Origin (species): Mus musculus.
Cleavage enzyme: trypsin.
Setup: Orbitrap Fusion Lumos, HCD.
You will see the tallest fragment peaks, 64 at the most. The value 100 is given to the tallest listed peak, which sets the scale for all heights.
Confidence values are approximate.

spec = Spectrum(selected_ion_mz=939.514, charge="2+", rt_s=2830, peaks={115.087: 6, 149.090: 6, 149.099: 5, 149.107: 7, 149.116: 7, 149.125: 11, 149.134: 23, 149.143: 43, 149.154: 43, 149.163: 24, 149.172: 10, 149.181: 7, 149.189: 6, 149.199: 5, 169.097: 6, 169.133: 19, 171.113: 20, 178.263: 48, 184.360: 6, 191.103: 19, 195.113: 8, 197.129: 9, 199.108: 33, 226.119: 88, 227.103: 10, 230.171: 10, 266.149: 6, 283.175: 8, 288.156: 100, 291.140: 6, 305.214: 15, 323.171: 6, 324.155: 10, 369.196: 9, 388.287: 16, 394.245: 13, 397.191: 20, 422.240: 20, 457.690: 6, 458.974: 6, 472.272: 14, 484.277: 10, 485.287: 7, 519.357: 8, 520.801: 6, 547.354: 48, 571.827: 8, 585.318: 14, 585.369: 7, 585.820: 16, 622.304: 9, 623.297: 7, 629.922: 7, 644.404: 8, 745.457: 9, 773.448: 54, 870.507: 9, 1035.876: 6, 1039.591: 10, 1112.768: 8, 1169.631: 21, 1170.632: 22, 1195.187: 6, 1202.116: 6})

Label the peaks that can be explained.
288.156 y3; 773.448 b5; 547.354 b3; 1170.632 b9 iso1; 1169.631 b9; 397.191 PPAM internal; 422.240 PQPV internal; 191.103 y2; 585.820 b9++ iso1; 305.214 whole tag; 585.318 b9++; 484.277 y5; 324.155 PEP internal; 622.304 PPAMPQ internal; 870.507 b6; 745.457 a5; 519.357 a3; 644.404 b4; 323.171 PQP internal; 266.149 PPA internal

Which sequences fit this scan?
{"GGK[+304.2071]PEPPAMPQPVPTA": "99%"}

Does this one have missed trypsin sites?
None were missed.

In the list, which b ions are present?
b3, b4, b5, b6 and b9.